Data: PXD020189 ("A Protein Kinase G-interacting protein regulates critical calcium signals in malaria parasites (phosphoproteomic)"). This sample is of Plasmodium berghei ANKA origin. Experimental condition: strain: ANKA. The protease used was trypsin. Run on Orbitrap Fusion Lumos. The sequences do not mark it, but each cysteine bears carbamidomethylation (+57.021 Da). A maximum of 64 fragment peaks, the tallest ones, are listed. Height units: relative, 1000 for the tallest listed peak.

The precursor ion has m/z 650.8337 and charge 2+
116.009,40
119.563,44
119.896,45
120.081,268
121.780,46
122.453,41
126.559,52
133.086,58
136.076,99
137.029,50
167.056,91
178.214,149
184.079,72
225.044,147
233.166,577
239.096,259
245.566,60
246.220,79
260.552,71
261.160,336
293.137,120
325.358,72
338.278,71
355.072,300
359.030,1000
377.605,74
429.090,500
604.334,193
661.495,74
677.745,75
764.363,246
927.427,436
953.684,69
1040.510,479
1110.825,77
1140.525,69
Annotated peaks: 604.334 (y5) | 764.363 (y6 +C) | 927.427 (y7 +Y) | 1040.510 (y8 +L) | 261.160 (b2 +LF) | 233.166 (a2) | 120.081 (imm. F) | 136.076 (imm. Y)
Likeliest peptide: LFLYCSLQEK 90%
Formula: C60H93N13O17S | Precursor mass error: -0.4 ppm | Intensity explained: 41% | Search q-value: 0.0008 | Species: Plasmodium berghei | Stretches of unproven order: L1-F2, S6-K10